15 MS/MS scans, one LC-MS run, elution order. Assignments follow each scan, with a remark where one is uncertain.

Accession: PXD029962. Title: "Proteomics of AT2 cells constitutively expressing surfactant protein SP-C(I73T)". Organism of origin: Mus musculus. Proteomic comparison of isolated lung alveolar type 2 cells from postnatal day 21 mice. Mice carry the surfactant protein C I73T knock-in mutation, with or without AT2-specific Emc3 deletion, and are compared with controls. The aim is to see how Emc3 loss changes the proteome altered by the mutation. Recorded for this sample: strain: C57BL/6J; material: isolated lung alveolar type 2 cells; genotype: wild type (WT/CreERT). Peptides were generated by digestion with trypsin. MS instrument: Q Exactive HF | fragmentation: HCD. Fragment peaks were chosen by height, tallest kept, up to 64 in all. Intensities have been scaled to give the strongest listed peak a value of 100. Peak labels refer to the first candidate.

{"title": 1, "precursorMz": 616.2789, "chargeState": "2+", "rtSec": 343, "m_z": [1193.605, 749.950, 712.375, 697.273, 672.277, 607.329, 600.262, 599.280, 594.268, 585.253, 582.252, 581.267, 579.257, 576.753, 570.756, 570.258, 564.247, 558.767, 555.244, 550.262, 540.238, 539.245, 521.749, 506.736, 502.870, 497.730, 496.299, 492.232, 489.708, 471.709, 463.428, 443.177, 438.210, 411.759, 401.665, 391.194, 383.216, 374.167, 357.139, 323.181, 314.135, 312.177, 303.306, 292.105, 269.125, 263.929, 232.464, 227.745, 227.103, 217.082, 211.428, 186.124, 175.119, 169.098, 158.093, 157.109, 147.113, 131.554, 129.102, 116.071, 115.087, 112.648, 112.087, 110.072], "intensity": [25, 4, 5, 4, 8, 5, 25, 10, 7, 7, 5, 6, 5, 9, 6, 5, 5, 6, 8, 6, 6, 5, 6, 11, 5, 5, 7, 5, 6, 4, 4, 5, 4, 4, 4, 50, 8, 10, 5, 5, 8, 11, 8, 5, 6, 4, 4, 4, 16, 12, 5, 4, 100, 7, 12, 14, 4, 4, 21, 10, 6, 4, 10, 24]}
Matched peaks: -
Match: unassigned

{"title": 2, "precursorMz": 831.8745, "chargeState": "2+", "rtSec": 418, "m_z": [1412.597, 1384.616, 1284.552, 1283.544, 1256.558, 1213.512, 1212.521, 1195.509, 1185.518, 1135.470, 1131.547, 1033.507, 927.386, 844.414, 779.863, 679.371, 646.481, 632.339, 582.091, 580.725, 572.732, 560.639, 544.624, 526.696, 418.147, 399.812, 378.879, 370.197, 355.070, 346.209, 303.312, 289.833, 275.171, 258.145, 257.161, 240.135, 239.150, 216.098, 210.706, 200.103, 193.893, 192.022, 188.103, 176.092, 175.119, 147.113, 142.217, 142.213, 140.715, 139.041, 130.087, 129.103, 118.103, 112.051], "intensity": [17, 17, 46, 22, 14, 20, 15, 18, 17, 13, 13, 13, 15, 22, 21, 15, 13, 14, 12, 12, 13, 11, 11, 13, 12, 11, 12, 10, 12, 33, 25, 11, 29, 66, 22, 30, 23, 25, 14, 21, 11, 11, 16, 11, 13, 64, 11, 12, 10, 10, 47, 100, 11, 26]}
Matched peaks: -
Match: no reliable match

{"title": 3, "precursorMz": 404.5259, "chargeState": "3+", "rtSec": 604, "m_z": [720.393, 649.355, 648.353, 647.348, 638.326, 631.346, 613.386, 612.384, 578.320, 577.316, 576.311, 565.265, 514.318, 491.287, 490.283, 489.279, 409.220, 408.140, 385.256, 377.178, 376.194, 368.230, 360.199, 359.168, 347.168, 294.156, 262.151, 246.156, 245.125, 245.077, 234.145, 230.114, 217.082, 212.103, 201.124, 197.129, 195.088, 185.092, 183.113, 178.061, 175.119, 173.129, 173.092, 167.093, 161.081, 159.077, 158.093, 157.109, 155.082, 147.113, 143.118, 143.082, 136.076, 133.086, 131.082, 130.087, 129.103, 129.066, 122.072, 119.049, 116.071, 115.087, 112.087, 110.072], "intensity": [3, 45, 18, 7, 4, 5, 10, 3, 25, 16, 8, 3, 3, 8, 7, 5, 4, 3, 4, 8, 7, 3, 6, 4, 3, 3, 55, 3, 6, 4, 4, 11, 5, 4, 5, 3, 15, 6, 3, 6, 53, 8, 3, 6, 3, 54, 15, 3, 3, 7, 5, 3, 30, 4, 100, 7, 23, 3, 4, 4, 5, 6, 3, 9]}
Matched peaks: -
Match: no peptide assigned
Some peaks fit a peptide that may have been co-isolated: SAASLNSR [z=2] - 159.077 [b2]; 175.119 [y1]; 230.114 [b3]; 262.151 [y2]; 376.194 [y3]; 489.279 [y4]; 576.311 [y5]; 647.348 [y6]

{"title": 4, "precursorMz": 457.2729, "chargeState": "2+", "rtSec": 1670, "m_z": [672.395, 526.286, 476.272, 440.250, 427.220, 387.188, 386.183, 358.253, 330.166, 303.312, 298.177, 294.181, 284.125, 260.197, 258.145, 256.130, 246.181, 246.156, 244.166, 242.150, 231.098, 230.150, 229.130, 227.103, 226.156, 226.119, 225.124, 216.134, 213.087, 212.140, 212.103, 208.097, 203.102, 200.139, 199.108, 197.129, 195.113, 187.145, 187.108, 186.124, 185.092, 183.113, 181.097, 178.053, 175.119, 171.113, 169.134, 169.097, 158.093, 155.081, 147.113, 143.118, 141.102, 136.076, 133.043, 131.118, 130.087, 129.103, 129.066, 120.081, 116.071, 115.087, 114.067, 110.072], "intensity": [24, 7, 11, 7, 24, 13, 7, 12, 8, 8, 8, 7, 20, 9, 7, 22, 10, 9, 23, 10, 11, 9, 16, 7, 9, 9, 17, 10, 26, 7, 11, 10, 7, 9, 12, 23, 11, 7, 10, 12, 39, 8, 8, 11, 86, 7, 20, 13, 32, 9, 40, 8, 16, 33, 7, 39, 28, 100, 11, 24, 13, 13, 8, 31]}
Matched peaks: -
Match: unassigned

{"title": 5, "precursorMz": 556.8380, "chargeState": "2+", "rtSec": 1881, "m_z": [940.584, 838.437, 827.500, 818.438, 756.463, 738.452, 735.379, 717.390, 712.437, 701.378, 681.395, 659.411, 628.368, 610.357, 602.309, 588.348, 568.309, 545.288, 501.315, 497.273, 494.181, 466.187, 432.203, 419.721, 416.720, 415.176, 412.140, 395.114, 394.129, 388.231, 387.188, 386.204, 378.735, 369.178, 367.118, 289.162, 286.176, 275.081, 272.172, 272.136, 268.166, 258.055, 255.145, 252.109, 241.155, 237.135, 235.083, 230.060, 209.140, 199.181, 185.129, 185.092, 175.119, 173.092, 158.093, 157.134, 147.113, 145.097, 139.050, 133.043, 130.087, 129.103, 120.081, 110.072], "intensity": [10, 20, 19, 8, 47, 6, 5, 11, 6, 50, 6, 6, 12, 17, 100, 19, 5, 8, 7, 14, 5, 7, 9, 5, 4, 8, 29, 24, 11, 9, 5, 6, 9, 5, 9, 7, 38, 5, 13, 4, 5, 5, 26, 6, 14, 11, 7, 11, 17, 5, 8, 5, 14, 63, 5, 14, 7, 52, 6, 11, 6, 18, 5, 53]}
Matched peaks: -
Match: unassigned

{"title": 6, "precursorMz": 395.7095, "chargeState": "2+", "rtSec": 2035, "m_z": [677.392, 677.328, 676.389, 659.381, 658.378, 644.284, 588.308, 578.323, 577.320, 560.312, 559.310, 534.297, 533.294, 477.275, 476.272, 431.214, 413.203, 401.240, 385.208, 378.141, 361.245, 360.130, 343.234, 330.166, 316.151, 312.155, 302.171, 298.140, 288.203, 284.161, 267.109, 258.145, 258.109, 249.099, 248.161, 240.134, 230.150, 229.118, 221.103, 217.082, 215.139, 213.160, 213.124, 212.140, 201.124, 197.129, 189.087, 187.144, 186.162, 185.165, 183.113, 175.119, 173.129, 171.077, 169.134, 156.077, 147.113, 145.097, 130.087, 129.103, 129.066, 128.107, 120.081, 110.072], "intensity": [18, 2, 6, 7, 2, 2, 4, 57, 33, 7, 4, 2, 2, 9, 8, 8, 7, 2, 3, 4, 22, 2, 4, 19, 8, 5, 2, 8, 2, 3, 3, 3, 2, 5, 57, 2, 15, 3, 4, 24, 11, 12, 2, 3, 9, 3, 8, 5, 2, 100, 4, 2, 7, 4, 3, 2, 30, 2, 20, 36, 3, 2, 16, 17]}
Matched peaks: -
Match: no confident match

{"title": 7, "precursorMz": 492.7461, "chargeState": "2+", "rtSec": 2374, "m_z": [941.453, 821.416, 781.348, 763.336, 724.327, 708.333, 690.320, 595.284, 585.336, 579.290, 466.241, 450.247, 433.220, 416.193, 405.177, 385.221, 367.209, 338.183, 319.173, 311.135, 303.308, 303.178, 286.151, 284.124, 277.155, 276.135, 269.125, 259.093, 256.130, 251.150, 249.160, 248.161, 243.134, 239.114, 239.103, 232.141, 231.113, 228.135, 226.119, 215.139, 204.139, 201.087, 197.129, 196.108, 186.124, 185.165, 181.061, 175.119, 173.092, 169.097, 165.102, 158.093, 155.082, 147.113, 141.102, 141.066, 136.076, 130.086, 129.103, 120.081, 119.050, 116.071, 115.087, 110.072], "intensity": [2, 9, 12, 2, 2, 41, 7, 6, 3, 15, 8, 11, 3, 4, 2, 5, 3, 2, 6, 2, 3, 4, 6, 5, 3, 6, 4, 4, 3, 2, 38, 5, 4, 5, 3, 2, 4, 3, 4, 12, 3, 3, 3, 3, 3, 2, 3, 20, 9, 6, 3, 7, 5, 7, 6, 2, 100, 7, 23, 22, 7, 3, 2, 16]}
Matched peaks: 175.119 [y1]; 303.178 [y2]; 450.247 [y3]; 579.290 [y4]; 708.333 [y5]; 821.416 [y6]; 277.155 [b2]; 158.093 [y1-NH3]; 286.151 [y2-NH3]; 433.220 [y3-NH3]; 690.320 [y5-H2O]; 249.160 [a2]; 215.139 [IE-CO internal]; 243.134 [IE internal]; 259.093 [EE internal]; 276.135 [FQ internal]; 405.177 [EFQ internal]; 120.081 [Imm-F]; 136.076 [Imm-Y]
Match: YIEEFQR
Assignment confidence: near certain
Also possible: none
PTMs: none
Explained intensity: 59%
Bonds covered: 6 of 6
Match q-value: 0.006
Taxon: Mus musculus

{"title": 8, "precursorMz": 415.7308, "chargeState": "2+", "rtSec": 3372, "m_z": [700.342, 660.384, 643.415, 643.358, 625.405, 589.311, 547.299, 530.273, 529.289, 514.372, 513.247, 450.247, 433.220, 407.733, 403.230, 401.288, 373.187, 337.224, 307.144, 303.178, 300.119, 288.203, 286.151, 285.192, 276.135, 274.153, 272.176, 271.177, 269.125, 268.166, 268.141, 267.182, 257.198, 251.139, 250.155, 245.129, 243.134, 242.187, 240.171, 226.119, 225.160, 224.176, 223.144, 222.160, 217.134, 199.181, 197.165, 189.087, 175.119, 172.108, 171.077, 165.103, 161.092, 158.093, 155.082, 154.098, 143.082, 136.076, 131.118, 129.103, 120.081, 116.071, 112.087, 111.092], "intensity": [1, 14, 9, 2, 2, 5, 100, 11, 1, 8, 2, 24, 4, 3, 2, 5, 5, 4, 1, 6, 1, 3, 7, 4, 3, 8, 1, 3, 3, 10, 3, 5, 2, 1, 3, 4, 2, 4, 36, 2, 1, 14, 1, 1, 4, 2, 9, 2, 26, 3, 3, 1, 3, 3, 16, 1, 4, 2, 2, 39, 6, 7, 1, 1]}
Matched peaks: -
Match: no confident match

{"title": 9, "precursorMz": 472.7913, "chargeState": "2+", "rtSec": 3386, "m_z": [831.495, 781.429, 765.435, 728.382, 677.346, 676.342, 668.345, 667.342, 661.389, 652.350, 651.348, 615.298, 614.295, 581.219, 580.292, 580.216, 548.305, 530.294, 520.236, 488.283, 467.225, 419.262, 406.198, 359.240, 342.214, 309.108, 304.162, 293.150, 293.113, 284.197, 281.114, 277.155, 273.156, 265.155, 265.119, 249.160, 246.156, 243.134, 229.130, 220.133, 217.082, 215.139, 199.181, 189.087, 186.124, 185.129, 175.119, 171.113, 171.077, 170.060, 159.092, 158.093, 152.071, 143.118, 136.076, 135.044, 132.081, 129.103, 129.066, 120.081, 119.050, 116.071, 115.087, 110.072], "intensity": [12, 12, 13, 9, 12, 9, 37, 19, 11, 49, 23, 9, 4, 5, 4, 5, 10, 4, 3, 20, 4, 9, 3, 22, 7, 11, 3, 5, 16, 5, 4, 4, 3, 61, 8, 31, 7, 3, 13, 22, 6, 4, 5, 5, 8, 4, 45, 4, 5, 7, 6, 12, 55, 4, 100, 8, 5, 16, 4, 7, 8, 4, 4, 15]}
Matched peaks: -
Match: no reliable match

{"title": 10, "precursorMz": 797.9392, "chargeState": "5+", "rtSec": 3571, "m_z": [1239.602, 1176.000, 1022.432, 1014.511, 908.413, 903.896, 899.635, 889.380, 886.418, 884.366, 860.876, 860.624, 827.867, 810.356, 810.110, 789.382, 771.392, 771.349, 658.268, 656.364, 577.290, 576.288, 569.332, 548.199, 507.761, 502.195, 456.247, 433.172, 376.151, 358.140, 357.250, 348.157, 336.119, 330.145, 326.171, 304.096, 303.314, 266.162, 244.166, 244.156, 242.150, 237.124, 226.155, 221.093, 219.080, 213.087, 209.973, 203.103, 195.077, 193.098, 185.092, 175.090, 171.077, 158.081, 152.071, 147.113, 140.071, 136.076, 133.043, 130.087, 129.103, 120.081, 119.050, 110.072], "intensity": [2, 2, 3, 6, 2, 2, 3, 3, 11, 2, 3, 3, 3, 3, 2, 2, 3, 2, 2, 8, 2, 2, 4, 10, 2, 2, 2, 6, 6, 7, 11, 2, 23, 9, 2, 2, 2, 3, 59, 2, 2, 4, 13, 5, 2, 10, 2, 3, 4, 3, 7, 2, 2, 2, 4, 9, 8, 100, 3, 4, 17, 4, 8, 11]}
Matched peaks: -
Match: no reliable match

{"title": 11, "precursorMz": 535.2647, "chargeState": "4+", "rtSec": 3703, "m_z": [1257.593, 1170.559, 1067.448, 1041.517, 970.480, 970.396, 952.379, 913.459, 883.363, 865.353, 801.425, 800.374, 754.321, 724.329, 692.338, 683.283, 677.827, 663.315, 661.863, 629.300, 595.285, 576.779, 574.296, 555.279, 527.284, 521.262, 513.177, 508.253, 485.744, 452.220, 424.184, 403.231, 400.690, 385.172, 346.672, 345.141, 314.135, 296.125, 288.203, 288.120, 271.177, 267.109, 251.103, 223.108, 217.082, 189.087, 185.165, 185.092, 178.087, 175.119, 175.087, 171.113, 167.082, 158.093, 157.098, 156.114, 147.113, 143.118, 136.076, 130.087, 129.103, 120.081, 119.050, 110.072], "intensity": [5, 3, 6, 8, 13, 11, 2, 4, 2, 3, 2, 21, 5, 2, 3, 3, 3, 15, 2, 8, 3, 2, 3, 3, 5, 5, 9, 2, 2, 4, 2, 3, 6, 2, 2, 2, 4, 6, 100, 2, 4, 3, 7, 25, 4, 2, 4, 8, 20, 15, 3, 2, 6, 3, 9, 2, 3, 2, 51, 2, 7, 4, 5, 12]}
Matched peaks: 175.119 [y1]; 1041.517 [y8]; 521.262 [y8++]; 1170.559 [y9]; 158.093 [y1-NH3]; 267.109 [y4-H2O++]; 576.779 [y9-H2O++]; 120.081 [Imm-F]
Match: NPEVPVNFAEFSKKC[+57.0215]SER
Assignment confidence: toss-up
Also possible: none
Probably mixed in: YSPSEAGLHEMDIR [z=3] - 251.103 [b2]; 288.203 [y2]; 403.231 [y3]; 663.315 [y5]; 800.374 [y6]; 913.459 [y7]; 970.480 [y8]; 1257.593 [y11]

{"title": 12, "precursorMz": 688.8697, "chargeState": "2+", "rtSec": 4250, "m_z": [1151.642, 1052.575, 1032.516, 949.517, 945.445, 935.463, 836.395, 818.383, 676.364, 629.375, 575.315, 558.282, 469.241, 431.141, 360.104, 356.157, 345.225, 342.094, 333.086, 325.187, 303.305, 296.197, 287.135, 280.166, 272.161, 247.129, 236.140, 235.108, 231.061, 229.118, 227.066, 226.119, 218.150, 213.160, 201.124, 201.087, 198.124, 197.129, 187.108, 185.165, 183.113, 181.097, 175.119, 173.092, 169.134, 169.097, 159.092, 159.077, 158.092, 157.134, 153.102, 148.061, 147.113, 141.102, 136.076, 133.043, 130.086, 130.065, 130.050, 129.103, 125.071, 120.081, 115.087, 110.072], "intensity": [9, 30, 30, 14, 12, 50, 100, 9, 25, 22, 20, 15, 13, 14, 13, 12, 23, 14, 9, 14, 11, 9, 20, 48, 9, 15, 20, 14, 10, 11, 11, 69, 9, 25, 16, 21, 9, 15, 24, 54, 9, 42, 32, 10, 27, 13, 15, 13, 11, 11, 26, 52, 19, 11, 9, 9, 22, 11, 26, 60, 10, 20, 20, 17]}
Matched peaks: -
Match: no confident match

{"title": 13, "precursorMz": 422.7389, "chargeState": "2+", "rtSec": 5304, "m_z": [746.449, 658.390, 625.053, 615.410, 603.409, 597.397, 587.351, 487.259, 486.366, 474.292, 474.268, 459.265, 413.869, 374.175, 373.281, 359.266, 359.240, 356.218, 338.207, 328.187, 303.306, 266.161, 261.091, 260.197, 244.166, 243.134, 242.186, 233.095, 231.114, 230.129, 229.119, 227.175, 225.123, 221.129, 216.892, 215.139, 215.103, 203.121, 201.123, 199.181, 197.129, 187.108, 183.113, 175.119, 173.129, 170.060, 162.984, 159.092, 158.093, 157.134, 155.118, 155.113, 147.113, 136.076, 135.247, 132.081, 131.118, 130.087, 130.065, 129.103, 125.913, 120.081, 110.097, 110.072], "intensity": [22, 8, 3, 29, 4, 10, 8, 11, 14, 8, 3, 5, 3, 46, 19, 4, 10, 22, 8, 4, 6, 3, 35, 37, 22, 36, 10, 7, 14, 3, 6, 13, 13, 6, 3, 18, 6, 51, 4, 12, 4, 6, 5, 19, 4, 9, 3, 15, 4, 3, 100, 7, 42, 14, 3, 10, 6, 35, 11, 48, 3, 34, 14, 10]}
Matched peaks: -
Match: none found

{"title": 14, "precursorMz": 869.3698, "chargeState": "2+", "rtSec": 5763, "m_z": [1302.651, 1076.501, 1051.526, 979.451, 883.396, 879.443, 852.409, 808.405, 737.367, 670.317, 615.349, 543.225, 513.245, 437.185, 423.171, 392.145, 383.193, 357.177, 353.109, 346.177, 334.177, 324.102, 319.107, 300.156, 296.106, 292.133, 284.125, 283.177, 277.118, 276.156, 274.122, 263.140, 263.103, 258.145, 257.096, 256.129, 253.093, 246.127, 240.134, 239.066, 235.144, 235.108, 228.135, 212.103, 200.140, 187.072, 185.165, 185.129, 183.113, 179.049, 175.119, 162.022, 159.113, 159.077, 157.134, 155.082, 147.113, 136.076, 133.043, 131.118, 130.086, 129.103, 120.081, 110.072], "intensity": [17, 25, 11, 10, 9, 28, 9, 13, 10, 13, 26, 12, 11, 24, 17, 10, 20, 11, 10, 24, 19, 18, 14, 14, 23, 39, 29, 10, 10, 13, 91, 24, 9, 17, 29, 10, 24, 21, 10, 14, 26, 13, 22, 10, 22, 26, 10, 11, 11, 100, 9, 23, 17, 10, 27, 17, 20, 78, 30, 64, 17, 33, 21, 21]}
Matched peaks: -
Match: no confident match

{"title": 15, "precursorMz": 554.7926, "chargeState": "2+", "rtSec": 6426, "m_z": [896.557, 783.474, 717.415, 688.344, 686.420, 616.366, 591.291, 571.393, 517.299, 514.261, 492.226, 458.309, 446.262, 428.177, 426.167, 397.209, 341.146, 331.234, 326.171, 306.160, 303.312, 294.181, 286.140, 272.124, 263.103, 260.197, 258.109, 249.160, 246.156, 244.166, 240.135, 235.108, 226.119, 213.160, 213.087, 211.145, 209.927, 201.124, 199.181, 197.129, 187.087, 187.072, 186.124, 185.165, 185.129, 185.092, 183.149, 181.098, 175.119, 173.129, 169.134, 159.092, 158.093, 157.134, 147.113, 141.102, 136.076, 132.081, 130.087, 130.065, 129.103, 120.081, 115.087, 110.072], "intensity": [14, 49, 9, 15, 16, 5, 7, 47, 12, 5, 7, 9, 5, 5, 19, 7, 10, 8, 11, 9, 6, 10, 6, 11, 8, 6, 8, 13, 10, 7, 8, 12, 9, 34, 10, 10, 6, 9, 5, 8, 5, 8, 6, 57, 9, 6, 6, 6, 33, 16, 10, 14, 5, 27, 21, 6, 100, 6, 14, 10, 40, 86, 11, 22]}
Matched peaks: -
Match: no confident match